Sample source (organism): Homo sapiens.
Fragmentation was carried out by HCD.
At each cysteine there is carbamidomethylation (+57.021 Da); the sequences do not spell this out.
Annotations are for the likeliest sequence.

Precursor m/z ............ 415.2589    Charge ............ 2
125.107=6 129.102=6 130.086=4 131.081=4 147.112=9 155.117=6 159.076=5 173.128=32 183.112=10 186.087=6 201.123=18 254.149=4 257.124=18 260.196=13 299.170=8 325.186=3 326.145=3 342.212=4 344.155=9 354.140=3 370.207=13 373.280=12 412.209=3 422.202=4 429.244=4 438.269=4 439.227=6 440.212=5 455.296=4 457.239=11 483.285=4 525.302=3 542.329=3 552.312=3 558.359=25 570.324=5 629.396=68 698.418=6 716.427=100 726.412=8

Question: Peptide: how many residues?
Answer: 8 amino acid residues.

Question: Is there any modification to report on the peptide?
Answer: No, nothing to report.

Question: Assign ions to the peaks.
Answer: 129.102 y1-H2O+, 130.086 y1-NH3+, 131.081 int(SA-CO), 147.112 y1+, 159.076 int(SA), 173.128 a2+, 183.112 b2-H2O+, 186.087 int(GQ), 201.123 b2+, 254.149 b3-H2O+, 257.124 int(AGQ), 260.196 y2+, 299.170 int(GQL), 344.155 int(SAGQ), 370.207 int(AGQL), 373.280 y3+, 429.244 a5+, 439.227 b5-H2O+, 440.212 b5-NH3+, 457.239 b5+, 542.329 a6+, 552.312 b6-H2O+, 558.359 y5+, 570.324 b6+, 629.396 y6+, 698.418 y7-H2O+, 716.427 y7+

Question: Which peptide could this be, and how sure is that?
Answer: LSAGQLLK - high, 99%

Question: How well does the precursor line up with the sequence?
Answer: The error is -4.4 ppm relative to the theoretical m/z of 415.2607.

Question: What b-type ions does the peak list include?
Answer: b2, b5 and b6.

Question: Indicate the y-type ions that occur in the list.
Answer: y1, y2, y3, y5, y6 and y7.